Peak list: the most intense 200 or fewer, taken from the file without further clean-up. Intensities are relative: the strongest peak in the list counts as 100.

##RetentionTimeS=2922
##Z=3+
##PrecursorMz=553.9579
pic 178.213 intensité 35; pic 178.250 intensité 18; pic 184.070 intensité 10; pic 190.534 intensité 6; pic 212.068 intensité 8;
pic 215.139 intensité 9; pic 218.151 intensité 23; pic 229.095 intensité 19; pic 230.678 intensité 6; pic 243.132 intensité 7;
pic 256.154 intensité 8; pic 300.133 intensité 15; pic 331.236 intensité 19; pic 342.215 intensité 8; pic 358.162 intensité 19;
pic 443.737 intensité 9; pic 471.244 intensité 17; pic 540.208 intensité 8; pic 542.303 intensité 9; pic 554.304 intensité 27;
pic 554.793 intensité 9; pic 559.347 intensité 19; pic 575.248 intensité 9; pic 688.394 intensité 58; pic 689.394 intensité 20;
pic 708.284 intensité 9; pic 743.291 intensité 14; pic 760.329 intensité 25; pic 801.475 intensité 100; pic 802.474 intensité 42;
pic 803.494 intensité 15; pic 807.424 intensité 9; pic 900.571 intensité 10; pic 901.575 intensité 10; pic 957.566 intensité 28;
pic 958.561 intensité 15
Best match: NNATSSQGVLEDILAK
Match confidence: very strong
PTMs: none; Elemental formula: C69H118N20O27; Calculated mass: 1658.8475 Da; Precursor mass error: +2.6 ppm; Bonds covered: 10 of 15; From protein: Uncharacterized protein (I4F81_004686, A0ACC3BW14); Position in protein: 113-128; Observed mass: 1658.852 Da; Order not shown by the fragments: T4-S6, D12-I13, A15-K16
Explained peaks: y2 at 218.151, y3 at 331.236, y5 at 559.347, y6 at 688.394, y7 at 801.475, y9 at 957.566, b2 at 229.095, b3 at 300.133, b6 at 575.248, b8 at 760.329, b2-NH3 at 212.068, b8-NH3 at 743.291, int LED at 358.162, int LEDI at 471.244, y6 13C at 689.394, y7 13C at 802.474, y9 13C at 958.561

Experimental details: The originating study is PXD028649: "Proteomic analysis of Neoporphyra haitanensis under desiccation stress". Sample organism: Pyropia haitanensis. The sample: material: thalli; treatment: hydrated (control). Enzyme used for proteolysis: trypsin. Mass spectrometer: Orbitrap Fusion Lumos. Fragmentation method: HCD.